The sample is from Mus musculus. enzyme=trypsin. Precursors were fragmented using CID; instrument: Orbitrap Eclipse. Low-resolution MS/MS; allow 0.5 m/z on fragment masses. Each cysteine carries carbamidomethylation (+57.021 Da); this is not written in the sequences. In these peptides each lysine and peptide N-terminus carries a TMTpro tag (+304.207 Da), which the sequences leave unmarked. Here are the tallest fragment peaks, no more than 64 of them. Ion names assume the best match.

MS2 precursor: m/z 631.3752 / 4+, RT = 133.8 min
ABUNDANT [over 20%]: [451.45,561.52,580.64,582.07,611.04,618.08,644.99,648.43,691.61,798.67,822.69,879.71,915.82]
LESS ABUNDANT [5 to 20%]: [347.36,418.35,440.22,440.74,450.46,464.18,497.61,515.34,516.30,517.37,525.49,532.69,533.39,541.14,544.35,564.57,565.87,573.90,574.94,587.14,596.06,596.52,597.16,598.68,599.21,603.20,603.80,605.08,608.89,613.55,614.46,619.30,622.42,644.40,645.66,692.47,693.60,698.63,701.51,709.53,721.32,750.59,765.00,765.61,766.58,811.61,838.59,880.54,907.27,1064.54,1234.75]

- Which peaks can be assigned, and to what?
  y1 451.45
y2 580.64
y3 693.60
y3++ 347.36
y8++ 596.52
y9++ 644.99
y11++ 765.61
y12++ 822.69
b1 418.35
b3 709.53
b4 766.58
b6++ 497.61
b7++ 561.52
b8 1234.75
b8++ 618.08
b14++ 915.82
b3-H2O 691.61
b11-H2O++ 750.59
b3-H2O 13C 692.47

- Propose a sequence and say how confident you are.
  LYQGINQLPSVIQALEK [very strong]

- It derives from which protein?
  DNA mismatch repair protein Msh2 (Msh2, P43247), residues 407 to 423.

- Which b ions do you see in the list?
  b1, b3, b4, b6, b7, b8 and b14.

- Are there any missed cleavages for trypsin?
  There are none.